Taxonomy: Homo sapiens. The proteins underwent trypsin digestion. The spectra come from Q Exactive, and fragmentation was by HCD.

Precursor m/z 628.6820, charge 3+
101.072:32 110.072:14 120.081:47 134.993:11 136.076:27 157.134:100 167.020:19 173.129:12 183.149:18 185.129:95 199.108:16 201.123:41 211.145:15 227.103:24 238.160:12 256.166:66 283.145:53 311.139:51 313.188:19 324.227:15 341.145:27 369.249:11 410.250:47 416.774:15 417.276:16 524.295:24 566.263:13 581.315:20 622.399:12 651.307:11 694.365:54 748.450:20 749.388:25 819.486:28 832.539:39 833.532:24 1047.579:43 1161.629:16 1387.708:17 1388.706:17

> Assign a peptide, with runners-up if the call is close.
AIALQPENPMAHFLLGR(+6) (very high)

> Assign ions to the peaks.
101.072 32 imm. Q
110.072 14 imm. H
120.081 47 imm. F
134.993 11 n/a
136.076 27 n/a
157.134 100 a2
167.020 19 n/a
173.129 12 n/a
183.149 18 n/a
185.129 95 b2
199.108 16 internal PE-CO
201.123 41 n/a
211.145 15 n/a
227.103 24 internal PE
238.160 12 y2
256.166 66 b3
283.145 53 n/a
311.139 51 n/a
313.188 19 internal ALQ
324.227 15 n/a
341.145 27 internal PEN
369.249 11 b4
410.250 47 y7²⁺
416.774 15 n/a
417.276 16 n/a
524.295 24 y9²⁺
566.263 13 n/a
581.315 20 y10²⁺
622.399 12 n/a
651.307 11 n/a
694.365 54 y12²⁺
748.450 20 y6
749.388 25 y13-H2O²⁺
819.486 28 y7
832.539 39 n/a
833.532 24 n/a
1047.579 43 y9
1161.629 16 y10
1387.708 17 y12
1388.706 17 y12 isotope

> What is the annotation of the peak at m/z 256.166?
What appears at m/z 256.166 is b3, namely the first 3 residues (AIA), charge 1+.